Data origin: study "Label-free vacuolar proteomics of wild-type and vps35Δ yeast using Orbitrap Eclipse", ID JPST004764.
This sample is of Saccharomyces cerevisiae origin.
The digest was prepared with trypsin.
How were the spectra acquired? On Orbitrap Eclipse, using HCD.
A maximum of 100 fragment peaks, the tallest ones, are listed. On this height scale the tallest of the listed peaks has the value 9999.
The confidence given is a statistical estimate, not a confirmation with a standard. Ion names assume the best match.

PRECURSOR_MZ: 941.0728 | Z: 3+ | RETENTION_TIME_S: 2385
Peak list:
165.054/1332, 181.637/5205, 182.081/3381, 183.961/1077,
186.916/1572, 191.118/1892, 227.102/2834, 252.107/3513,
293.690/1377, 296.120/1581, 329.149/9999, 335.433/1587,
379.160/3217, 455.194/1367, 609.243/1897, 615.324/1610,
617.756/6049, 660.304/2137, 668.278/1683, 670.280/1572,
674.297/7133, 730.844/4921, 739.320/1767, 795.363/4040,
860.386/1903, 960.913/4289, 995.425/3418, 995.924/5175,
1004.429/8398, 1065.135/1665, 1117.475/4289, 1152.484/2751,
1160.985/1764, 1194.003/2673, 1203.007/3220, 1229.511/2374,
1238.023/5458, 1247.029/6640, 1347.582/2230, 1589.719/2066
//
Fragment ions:
mz,ion
182.081,y1
329.149,y2
252.107,b2
617.756,b11^2
1347.582,b12
674.297,b12^2
730.844,b13^2
1589.719,b14
795.363,b14^2
960.913,b17^2
1004.429,b18^2
1117.475,b20^2
1160.985,b21^2
1247.029,b23^2
609.243,b11-NH3^2
995.425,b18-H2O^2
995.924,b18-NH3^2
1152.484,b21-NH3^2
1203.007,b22-NH3^2
1238.023,b23-H2O^2
227.102,int PE
Call: NHTGKHDDEEALLEESDSPESTAFY (good, 90%)
Formula: C119H173N31O49
Theoretical neutral mass: 2820.1998 Da
Error: -1.2 ppm
Explained intensity: 71%
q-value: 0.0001
Organism: Saccharomyces cerevisiae
Residues the ladder does not order: N1-H2, T3-A11, E15-D17, P19-E20, T22-A23